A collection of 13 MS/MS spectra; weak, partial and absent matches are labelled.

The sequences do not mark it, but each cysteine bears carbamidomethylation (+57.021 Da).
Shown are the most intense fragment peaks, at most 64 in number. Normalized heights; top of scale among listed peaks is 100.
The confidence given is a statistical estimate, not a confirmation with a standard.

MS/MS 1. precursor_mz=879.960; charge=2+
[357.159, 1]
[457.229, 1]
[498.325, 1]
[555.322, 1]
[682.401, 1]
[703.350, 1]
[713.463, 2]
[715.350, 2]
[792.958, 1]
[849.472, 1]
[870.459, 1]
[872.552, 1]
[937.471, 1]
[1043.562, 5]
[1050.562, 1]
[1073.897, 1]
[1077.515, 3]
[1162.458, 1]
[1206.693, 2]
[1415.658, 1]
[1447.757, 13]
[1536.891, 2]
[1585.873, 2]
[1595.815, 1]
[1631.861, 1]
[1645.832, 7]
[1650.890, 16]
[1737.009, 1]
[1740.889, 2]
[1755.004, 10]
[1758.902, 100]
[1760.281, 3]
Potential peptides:
1) LPMGAVIK[+86.0368]CMVYYK: outside chance, 30%
2) LPMGAVIKCMVYYK[+86.0368]: outside chance, 10%
Fragment assignments (first sequence): precursor = 1758.902; y13 = 1645.832; y7 = 1077.515; y5 = 703.350; b7 = 682.401

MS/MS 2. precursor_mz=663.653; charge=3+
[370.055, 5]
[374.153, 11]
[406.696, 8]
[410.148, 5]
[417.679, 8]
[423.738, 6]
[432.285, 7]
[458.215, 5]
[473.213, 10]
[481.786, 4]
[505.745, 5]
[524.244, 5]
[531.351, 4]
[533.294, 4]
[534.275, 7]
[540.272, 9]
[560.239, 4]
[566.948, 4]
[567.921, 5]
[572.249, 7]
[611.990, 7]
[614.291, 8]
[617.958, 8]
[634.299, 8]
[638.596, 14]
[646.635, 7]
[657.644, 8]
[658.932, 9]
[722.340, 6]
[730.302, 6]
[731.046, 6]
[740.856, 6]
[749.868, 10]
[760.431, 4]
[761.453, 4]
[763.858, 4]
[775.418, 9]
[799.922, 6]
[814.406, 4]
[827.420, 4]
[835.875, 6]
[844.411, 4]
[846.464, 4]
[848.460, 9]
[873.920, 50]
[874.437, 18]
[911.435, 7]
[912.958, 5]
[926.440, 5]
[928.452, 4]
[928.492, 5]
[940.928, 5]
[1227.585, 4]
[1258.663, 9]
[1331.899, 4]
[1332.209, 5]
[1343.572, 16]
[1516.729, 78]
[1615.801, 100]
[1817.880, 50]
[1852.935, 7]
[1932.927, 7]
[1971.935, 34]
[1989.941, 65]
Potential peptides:
1) GNAMVEEGHFAAEDVK[+86.0368]AK: favoured, 75%
2) GNAMVEEGHFAAEDVKAK[+86.0368]: outside chance, 15%
Protein's organism: Mus musculus
Fragment assignments (first sequence): y14 = 1615.801; y13 = 1516.729; y15²⁺ = 873.920; y16 = 1817.880; b13 = 1343.572; b4 = 374.153; b5 = 473.213; y13-H2O²⁺ = 749.868; y11 = 1258.663; y6 = 775.418; precursor-H2O³⁺ = 657.644; y3 = 432.285; b11²⁺ = 572.249; y7²⁺ = 423.738; y7 = 846.464; y4 = 531.351

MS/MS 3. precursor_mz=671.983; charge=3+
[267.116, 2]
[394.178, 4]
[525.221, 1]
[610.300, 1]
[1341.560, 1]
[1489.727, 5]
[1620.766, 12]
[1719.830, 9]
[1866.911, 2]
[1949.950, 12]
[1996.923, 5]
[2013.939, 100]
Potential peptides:
1) M[+15.9949]FVMGVNHEK[+86.0368]YDNSLK: uncertain, 40%
Fragment assignments: precursor = 2013.939; y13 = 1620.766; y14 = 1719.830; y12 = 1489.727; b3 = 394.178; a2 = 267.116; y15 = 1866.911; b4 = 525.221; y9²⁺ = 610.300

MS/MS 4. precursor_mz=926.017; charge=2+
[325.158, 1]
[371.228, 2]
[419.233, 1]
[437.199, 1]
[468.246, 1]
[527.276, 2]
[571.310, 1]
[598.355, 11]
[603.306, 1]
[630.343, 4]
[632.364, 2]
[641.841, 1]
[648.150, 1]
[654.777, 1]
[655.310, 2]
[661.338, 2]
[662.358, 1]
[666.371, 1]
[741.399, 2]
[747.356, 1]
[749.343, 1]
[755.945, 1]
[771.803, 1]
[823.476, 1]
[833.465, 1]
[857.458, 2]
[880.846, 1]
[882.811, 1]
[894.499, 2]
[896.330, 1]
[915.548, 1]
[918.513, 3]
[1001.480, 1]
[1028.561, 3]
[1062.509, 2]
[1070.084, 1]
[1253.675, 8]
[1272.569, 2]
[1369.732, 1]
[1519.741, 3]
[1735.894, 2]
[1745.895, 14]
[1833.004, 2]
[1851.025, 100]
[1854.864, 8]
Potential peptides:
1) K[+86.0368]GVNLPGAAVDLPAVSEK: uncertain, 40%
Fragment assignments: precursor = 1851.025; b5 = 598.355; y13 = 1253.675; y6 = 630.343; y10 = 1028.561; b3 = 371.228; b9 = 894.499; b4-NH3 = 468.246; b8 = 823.476

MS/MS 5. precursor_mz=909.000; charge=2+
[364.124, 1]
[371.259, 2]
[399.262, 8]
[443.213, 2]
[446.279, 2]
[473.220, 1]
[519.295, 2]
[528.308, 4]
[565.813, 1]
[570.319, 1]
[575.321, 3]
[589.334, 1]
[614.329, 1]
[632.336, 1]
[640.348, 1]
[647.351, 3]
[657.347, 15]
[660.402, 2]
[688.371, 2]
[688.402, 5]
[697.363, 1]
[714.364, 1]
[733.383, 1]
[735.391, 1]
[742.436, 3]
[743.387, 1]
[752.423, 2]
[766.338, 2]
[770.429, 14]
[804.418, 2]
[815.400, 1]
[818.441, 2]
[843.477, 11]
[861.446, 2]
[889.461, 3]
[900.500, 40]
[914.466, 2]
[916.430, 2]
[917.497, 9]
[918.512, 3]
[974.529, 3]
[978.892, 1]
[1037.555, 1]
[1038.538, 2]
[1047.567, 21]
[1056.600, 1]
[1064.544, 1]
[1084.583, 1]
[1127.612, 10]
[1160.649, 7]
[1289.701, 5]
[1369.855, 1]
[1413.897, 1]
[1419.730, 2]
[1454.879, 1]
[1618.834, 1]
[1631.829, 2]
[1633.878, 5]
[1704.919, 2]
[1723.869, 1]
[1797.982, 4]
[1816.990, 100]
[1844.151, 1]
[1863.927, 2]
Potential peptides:
1) IAK[+86.0368]EEIFGPVQQIMK: probable, 90%
Share of listed intensity explained: 72%; Bonds covered: 8 of 14
Fragment assignments: precursor = 1816.990; y8 = 900.500; y9 = 1047.567; b5 = 657.347; b6 = 770.429; y7 = 843.477; b7 = 917.497; b3 = 399.262; y10 = 1160.649; y11 = 1289.701; b4 = 528.308; y5 = 647.351; b8 = 974.529; a6 = 742.436; y4 = 519.295; b6-H2O = 752.423

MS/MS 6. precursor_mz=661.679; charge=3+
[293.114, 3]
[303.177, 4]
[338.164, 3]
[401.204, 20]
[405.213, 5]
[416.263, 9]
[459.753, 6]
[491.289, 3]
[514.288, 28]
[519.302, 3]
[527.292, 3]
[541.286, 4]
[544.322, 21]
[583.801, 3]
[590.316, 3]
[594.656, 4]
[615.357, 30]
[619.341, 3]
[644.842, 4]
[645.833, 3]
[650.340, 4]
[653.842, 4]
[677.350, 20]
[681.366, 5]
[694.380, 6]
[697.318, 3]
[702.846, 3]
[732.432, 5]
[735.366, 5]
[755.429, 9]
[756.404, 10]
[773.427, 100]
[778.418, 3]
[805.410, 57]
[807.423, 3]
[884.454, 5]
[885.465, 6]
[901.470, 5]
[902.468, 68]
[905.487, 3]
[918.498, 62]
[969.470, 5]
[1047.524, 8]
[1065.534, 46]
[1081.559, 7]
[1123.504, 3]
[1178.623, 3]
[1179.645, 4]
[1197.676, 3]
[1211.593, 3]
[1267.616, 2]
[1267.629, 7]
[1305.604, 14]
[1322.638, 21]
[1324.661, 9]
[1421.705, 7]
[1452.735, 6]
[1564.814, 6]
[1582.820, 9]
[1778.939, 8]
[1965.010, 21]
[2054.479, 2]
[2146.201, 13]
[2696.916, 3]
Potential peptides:
1) DAK[+86.0368]IYQIYEGTAQIQR: uncertain, 60%
Fragment assignments: y7 = 773.427; y8 = 902.468; b7 = 918.498; b6 = 805.410; y9 = 1065.534; y5 = 615.357; b4 = 514.288; y4 = 544.322; b3 = 401.204; b5 = 677.350; y7-NH3 = 756.404; y7-H2O = 755.429; y3 = 416.263; y13 = 1582.820; y14-H2O = 1778.939; y9-H2O = 1047.524; b12-H2O = 1421.705; b8 = 1081.559; y13-H2O = 1564.814; b7²⁺ = 459.753; y12-NH3 = 1452.735; internal IYQ = 405.213; b7-NH3 = 901.470; y12²⁺ = 735.366; y8-H2O = 884.454; y11²⁺ = 653.842; y11-H2O²⁺ = 644.842; y2 = 303.177; b8²⁺ = 541.286; y4-NH3 = 527.292; internal YE = 293.114; internal K[+86.0368]IY = 491.289; internal K[+86.0368]IYQ = 619.341; y10 = 1178.623; b10 = 1267.616

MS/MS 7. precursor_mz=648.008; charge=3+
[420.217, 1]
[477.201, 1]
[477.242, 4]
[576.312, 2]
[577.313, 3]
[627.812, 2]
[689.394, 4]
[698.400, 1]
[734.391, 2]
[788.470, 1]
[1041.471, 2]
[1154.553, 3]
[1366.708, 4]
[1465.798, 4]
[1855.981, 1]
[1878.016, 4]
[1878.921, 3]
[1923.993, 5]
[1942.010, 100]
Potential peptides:
1) M[+15.9949]DK[+86.0368]AQIHDLVLVGGSTR: probable, 90%
Share of listed intensity explained: 85%; Bonds covered: 8 of 16
Fragment assignments: precursor = 1942.010; b11 = 1366.708; y7 = 689.394; y5 = 477.242; y11²⁺ = 577.313; b9 = 1154.553; y6 = 576.312; b8 = 1041.471; y4 = 420.217; y8 = 788.470; b3 = 477.201

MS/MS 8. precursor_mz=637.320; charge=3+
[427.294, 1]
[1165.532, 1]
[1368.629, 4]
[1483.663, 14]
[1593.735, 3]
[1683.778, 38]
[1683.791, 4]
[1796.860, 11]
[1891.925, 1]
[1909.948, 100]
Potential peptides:
1) IIK[+72.0211]DGEQHEDLNEVAK: uncertain, 40%
Fragment assignments: precursor = 1909.948; y14 = 1683.778; y13 = 1483.663; y15 = 1796.860; y12 = 1368.629; b13 = 1593.735; b3 = 427.294

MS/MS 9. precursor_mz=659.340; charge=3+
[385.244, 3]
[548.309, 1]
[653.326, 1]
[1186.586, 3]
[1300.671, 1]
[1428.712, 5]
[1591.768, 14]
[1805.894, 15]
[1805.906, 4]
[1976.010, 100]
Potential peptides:
1) GLK[+86.0368]YELISETGGSHDKR: uncertain, 40%
Fragment assignments: precursor = 1976.010; y14 = 1591.768; y13 = 1428.712; y15 = 1805.906; b3 = 385.244; y11 = 1186.586; b4 = 548.309

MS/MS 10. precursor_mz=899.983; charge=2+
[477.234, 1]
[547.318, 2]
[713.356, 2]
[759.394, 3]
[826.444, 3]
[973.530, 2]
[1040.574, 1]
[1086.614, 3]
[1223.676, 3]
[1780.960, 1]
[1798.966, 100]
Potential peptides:
1) YAEIVHLTLPDGTK[+86.0368]R: outside chance, 35%
Fragment assignments: precursor = 1798.966; y10 = 1223.676; b7 = 826.444; y6 = 759.394; y9 = 1086.614; y8 = 973.530; y4 = 547.318; b6 = 713.356; b9 = 1040.574; b4 = 477.234

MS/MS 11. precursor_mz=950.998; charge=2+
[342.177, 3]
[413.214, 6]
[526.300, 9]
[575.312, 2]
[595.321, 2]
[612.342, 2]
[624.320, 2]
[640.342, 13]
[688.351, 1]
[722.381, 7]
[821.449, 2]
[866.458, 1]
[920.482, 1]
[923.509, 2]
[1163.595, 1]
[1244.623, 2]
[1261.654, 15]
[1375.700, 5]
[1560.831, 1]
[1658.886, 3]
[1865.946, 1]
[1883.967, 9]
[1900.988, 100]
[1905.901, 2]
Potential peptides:
1) NQVALNPQNTVFDAK[+86.0368]R: probable, 85%
Share of listed intensity explained: 88%; Bonds covered: 8 of 15
Fragment assignments: precursor = 1900.988; y10 = 1261.654; b6 = 640.342; b5 = 526.300; y5 = 722.381; b4 = 413.214; y11 = 1375.700; y14 = 1658.886; b3 = 342.177; a6 = 612.342; y10-NH3 = 1244.623; y6 = 821.449; y4 = 575.312; y11²⁺ = 688.351

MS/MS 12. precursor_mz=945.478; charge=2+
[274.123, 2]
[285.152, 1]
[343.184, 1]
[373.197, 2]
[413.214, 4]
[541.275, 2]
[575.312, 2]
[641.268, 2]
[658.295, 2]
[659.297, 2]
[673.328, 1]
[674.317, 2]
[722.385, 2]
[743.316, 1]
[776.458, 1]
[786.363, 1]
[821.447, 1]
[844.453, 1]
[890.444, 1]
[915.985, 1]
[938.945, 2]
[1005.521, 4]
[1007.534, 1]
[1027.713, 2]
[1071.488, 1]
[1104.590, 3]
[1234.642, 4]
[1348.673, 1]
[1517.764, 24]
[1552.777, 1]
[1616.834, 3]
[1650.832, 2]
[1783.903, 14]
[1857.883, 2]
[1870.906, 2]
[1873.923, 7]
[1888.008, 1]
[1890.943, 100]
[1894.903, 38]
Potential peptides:
1) LCVPAMNVNDSVTK[+86.0368]QK: outside chance, 30%
2) LCVPAMNVNDSVTKQK[+86.0368]: outside chance, 5%
Fragment assignments (first sequence): y13 = 1517.764; y8 = 1005.521; y14 = 1616.834; y9 = 1104.590; b2 = 274.123; b5 = 541.275; y6 = 776.458; b7 = 786.363

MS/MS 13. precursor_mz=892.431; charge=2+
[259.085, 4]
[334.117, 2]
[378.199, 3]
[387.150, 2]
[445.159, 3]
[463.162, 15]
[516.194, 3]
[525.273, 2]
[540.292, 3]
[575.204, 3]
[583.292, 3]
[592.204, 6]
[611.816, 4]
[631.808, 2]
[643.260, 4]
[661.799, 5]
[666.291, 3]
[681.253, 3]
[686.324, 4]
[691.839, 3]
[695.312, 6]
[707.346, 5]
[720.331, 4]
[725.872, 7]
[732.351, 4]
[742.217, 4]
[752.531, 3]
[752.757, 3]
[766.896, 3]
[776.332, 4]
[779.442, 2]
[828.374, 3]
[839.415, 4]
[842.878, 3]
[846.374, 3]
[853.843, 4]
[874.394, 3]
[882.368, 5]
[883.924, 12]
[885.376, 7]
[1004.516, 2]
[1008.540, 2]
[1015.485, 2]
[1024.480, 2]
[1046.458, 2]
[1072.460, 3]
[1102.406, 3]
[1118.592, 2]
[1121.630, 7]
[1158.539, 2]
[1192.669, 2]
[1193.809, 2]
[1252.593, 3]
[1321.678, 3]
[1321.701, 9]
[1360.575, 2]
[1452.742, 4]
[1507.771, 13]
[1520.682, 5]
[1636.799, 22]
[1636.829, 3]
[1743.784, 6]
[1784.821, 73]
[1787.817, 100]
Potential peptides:
1) VVVHK[+86.0368]ETELAEEGEE: probable, 90%
Share of listed intensity explained: 25%; Bonds covered: 7 of 14; Protein's organism: Mus musculus
Fragment assignments: b14 = 1636.799; y4 = 463.162; b13 = 1507.771; precursor-NH3²⁺ = 883.924; b11 = 1321.701; b9 = 1121.630; b12²⁺ = 725.872; y5 = 592.204; y7 = 776.332; y4-H2O = 445.159; y11-H2O²⁺ = 666.291; internal AEEG = 387.150; b10 = 1192.669; b8 = 1008.540

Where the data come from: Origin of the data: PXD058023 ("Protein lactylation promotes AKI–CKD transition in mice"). Source species: Mus musculus. Proteolysis: trypsin. The instrument used was timsTOF Pro. Processing: isotope clusters collapsed and converted to charge 1; other peaks left as measured.